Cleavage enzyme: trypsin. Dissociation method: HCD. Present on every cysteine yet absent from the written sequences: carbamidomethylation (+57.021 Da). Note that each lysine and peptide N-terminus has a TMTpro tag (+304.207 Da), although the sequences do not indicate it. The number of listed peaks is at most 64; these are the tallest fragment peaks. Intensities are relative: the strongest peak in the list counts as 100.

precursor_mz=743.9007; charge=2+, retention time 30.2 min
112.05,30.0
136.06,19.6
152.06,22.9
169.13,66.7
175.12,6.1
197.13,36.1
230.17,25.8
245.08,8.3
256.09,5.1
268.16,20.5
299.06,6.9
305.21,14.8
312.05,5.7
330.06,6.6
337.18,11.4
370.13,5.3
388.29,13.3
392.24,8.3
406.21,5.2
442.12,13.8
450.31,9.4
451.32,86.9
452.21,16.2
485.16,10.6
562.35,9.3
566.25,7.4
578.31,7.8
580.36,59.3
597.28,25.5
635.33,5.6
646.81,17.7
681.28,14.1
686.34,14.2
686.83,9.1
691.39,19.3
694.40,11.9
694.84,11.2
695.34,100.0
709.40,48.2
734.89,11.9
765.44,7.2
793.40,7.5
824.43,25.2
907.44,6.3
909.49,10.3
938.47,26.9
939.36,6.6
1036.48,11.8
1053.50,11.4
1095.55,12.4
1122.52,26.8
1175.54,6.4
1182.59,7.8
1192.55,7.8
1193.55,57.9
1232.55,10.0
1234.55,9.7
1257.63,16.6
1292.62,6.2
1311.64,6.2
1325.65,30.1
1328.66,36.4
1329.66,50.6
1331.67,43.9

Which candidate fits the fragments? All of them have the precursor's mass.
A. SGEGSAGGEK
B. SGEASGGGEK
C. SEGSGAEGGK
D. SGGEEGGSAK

A: SGEGSAGGEK.

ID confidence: secure
Annotation: 305.21 (intact tag); 392.24 (b1); 451.32 (y1); 562.35 (y2-H2O); 578.31 (b3); 580.36 (y2); 635.33 (b4); 694.40 (y4); 734.89 (precursor-H2O++); 765.44 (y5); 793.40 (b6); 907.44 (b8); 909.49 (y7); 1036.48 (b9); 1095.55 (y9)